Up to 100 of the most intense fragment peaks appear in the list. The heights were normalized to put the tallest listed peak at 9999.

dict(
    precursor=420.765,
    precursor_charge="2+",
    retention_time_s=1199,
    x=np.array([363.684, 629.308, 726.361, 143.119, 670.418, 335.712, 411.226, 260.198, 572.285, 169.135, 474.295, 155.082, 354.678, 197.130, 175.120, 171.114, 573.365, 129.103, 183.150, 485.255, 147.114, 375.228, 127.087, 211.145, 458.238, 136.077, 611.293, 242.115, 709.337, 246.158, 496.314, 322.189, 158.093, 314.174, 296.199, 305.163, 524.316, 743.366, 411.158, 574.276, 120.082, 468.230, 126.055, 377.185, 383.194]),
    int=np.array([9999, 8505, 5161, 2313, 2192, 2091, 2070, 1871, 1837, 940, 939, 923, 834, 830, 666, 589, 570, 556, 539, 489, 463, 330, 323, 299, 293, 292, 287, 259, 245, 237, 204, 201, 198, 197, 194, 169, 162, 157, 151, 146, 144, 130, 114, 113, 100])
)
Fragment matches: 147.114 -> y1+, 260.198 -> y2+, 375.228 -> y3+, 474.295 -> y4+, 573.365 -> y5+, 670.418 -> y6+, 335.712 -> y6++, 171.114 -> b2+, 129.103 -> y1-H2O+, 143.119 -> a2+, 296.199 -> int VPV, 314.174 -> int VVD, 411.226 -> int PVVD
Call: AVPVVDLK - 0.99
Modified residues: none | Intensity explained: 29% | Bond coverage: 6 of 7 | Neutral mass: 839.515 Da
Apparently also in the isolation window: IPGSYFR, 2+, precursor 420.23. Ions: 175.120 -> y1+, 211.145 -> b2+, 322.189 -> y2+, 485.255 -> y3+, 572.285 -> y4+, 629.308 -> y5+, 726.361 -> y6+

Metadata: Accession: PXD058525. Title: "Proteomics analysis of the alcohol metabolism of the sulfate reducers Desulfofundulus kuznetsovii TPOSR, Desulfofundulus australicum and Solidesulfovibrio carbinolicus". Sample conditions: material: cells; genotype: wild type; treatment: electron donor: ethanol; dose: 20 mM; medium: sulfate basal medium with cobalt and vitamin B12; time: mid-exponential phase. Proteins were subjected to digestion with trypsin. Measured on Orbitrap Exploris 480 (HCD).